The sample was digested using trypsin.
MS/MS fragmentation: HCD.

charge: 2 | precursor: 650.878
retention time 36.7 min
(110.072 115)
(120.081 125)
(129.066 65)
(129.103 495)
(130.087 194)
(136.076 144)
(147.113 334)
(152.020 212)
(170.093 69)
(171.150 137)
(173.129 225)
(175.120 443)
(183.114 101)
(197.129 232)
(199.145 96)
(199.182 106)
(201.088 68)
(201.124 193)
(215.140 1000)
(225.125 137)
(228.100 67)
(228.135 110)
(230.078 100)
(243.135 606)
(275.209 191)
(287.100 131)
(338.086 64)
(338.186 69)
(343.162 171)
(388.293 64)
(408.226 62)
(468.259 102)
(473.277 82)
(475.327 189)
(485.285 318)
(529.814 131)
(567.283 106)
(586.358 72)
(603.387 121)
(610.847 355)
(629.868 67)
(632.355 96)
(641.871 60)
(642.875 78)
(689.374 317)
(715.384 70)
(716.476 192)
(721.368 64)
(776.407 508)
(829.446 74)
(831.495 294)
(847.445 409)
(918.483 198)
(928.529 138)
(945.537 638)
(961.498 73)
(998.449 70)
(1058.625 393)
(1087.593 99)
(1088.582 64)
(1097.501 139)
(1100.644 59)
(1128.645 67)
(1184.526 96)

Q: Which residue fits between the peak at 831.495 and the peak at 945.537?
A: The observed gap, 114.042, agrees with the residue mass of asparagine (N), 114.043.

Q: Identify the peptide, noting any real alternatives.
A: ELLNDLQSLKK, 99%

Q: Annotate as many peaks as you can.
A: 129.10 [y1-H2O], 130.09 [y1-NH3], 147.11 [y1], 173.13 [int SL-CO], 183.11 [int SL-H2O], 201.12 [int SL], 215.14 [a2], 225.13 [b2-H2O], 228.14 [int LN], 230.08 [int ND], 243.14 [b2], 275.21 [y2], 343.16 [int LND], 388.29 [y3], 473.28 [y8^2+], 475.33 [y4], 529.81 [y9^2+], 567.28 [b5-H2O], 586.36 [y10^2+], 603.39 [y5], 641.87 [precursor-H2O^2+], 716.48 [y6], 831.50 [y7], 945.54 [y8], 1058.63 [y9]